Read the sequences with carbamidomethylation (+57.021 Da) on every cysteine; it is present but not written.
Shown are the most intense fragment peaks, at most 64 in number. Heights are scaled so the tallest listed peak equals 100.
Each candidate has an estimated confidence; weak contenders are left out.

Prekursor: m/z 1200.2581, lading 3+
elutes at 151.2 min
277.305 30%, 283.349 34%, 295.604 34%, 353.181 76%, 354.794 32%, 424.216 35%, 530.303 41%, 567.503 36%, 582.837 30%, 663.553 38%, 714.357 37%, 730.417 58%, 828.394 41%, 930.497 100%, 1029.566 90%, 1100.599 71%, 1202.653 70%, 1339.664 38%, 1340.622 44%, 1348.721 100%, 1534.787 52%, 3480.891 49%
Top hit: QQIACIGGPPNACVDQLQNWFTAVAESLQQVR 0.90
Modifications: only the fixed ones
Bonds covered: 9 of 31
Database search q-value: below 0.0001
From protein: Signal transducer and activator of transcription (stat1a, A0A8C4GH99)
Residues: 241-272
Assignments:
| m/z | ion |
|---|---|
| 353.181 | b(3)-NH3 |
| 424.216 | b(4)-NH3 |
| 530.303 | y(4) |
| 714.357 | b(6) |
| 730.417 | y(6) |
| 828.394 | b(8) |
| 930.497 | y(8) |
| 1029.566 | y(9) |
| 1100.599 | y(10) |
| 1348.721 | y(12) |
| 1534.787 | y(13) |

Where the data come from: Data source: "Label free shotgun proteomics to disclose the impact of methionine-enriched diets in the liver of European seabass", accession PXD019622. The sample was taken from Dicentrarchus labrax. Experimental condition: material: liver; time: 85 days of feeding. Proteolysis: trypsin. Measured on Q Exactive.